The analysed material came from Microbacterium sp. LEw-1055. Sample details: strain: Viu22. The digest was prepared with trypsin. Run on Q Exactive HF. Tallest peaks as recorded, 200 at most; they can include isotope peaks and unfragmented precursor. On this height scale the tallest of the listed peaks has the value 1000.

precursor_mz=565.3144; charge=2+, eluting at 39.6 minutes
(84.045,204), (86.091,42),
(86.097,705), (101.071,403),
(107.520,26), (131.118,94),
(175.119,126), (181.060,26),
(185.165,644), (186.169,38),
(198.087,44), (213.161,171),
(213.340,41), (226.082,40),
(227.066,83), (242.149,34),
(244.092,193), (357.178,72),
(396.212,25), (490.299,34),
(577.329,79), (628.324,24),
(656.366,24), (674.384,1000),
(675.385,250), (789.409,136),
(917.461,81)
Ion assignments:
- 175.12: y1 +R
- 490.30: y4 +TTL
- 577.33: y5 +S
- 674.38: y6 +P
- 789.41: y7 +D
- 917.46: y8 +Q
- 213.16: b2 +VL
- 185.17: a2
- 242.15: int. LQ
- 244.09: int. QD
- 357.18: int. LQD
- 84.05: imm Q-NH3
- 86.10: imm L/I
- 101.07: imm Q
- 186.17: a2 isotope
- 675.39: y6 isotope
Putative peptide: VLQDPSTTLR [99%]
PTMs: none | Theoretical neutral mass: 1128.6139 Da | Precursor error: +0.3 ppm | Intensity explained: 90% | Backbone bonds with an ion: 6 of 9 | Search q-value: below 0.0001 | Order not shown by the fragments: V1-L2, T7-L9